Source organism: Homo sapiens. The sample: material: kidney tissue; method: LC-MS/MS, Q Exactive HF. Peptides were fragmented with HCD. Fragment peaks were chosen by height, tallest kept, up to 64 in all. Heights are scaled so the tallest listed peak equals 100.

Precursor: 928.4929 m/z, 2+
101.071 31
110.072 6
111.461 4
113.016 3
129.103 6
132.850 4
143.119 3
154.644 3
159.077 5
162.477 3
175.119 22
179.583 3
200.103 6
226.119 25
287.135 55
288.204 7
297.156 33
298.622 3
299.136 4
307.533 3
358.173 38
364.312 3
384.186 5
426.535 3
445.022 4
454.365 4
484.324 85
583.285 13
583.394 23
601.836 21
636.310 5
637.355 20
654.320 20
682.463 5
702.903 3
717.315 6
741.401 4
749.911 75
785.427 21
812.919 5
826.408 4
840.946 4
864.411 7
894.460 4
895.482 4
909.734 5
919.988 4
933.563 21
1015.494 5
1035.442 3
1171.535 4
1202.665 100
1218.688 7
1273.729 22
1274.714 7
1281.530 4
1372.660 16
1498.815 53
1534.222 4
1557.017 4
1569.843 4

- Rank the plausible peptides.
  SAQAPQAPGDNHVVPVLR (prob. 99%)

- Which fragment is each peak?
  1202.665 y11 | 484.324 y4 | 749.911 y14^2 | 287.135 b3 | 1498.815 y14 | 358.173 b4 | 297.156 internal QAP | 101.071 immonium Q | 226.119 internal PQ | 583.394 y5 | 175.119 y1 | 933.563 y8 | 601.836 y11^2 | 785.427 y15^2 | 654.320 b7 | 637.355 y12^2 | 1372.660 b14 | 583.285 b6 | 288.204 y2 | 200.103 internal AQ | 110.072 immonium H | 159.077 b2 | 682.463 y6 | 636.310 b7-H2O | 1569.843 y15 | 741.401 y14-NH3^2 | 840.946 y16-NH3^2 | 919.988 prec-NH3^2

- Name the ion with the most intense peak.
  Peak at m/z 1202.665, assigned y11: the last 11 residues (PGDNHVVPVLR), charge 1+.

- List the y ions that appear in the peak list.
  y1, y2, y4, y5, y6, y8, y11, y12, y14 and y15.

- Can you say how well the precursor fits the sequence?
  The m/z calculates to 928.4923, so the error is +0.6 ppm.

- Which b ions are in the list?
  b2, b3, b4, b6, b7 and b14.